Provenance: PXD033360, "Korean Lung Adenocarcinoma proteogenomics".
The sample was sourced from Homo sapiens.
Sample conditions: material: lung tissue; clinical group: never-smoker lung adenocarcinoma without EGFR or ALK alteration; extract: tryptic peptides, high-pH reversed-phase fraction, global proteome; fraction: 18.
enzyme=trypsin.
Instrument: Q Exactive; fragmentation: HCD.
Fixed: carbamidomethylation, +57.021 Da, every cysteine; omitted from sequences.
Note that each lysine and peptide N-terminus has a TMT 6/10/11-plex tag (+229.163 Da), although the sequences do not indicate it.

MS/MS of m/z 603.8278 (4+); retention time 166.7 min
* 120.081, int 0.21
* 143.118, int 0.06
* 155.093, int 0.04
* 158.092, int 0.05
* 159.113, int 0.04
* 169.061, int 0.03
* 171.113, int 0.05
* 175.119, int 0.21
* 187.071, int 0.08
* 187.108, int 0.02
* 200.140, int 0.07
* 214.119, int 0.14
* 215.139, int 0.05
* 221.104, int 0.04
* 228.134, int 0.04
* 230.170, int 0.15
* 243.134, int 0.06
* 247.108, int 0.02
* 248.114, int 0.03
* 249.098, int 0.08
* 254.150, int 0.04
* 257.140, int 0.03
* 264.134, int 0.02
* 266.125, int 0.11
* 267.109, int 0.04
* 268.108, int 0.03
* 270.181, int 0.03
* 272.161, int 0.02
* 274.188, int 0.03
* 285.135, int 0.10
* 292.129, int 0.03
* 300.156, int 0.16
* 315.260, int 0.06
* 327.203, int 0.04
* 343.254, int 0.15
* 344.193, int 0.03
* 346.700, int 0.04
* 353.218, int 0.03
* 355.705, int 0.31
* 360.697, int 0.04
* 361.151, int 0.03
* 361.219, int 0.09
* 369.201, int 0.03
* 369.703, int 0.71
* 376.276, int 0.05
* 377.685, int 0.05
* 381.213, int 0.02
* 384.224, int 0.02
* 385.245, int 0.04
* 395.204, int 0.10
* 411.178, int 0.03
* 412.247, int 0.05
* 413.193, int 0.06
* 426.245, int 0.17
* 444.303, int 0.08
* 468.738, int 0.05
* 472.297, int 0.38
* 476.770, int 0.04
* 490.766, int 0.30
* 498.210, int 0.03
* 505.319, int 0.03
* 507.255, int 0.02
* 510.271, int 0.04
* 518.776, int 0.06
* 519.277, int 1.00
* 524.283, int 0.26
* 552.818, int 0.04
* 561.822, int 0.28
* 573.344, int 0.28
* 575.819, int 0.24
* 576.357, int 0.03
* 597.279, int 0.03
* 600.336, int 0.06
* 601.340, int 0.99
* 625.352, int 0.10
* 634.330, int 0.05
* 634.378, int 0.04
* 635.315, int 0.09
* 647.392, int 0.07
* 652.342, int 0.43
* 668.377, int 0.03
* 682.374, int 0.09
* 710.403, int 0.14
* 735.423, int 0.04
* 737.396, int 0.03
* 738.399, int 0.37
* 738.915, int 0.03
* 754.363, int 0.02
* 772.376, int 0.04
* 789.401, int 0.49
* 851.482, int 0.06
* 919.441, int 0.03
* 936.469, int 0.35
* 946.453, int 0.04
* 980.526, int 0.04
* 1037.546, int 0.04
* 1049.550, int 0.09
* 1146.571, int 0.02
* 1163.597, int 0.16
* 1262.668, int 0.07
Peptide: LEEHLEGIVNIFHQYSVR (0.99)
Formula: C107[13C]4H171N28[15N]O31; Calculated monoisotopic mass: 2411.2800 Da; Backbone bonds with an ion: 17 of 17; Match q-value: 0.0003; Protein: Protein S100-A12 (S100A12, P80511); Position in protein: 4-21; Taxon: Homo sapiens; Precursor neutral mass: 2411.282 Da
Peaks accounted for: 175.119 -> y1 | 274.188 -> y2 | 361.219 -> y3 | 524.283 -> y4 | 652.342 -> y5 | 789.401 -> y6 | 395.204 -> y6++ | 936.469 -> y7 | 468.738 -> y7++ | 1049.550 -> y8 | 1163.597 -> y9 | 1262.668 -> y10 | 343.254 -> b1 | 472.297 -> b2 | 601.340 -> b3 | 738.399 -> b4 | 369.703 -> b4++ | 851.482 -> b5 | 426.245 -> b5++ | 980.526 -> b6 | 490.766 -> b6++ | 1037.546 -> b7 | 519.277 -> b7++ | 575.819 -> b8++ | 625.352 -> b9++ | 682.374 -> b10++ | 738.915 -> b11++ | 158.092 -> y1-NH3 | 344.193 -> y3-NH3 | 507.255 -> y4-NH3 | 634.330 -> y5-H2O | 635.315 -> y5-NH3 | 772.376 -> y6-NH3 | 919.441 -> y7-NH3 | 1146.571 -> y9-NH3 | 360.697 -> b4-H2O++ | 510.271 -> b7-H2O++ | 315.260 -> a1 | 444.303 -> a2 | 573.344 -> a3 | 710.403 -> a4 | 143.118 -> GI-CO internal | 159.113 -> SV-CO internal | 169.061 -> EG-H2O internal | 171.113 -> GI internal | 187.071 -> EG internal | 187.108 -> SV internal | 200.140 -> NI-CO internal | 214.119 -> VN internal | 215.139 -> LE-CO internal | 228.134 -> NI internal | 243.134 -> LE internal | 249.098 -> EH-H2O internal | 257.140 -> FH-CO internal | 264.134 -> QY-CO internal | 266.125 -> HQ internal | 267.109 -> EH internal | 270.181 -> GIV internal | 285.135 -> FH internal | 292.129 -> QY internal | 300.156 -> LEG internal | 327.203 -> IVN internal | 384.224 -> GIVN internal | 413.193 -> FHQ internal | 120.081 -> F immonium | 230.170 -> intact tag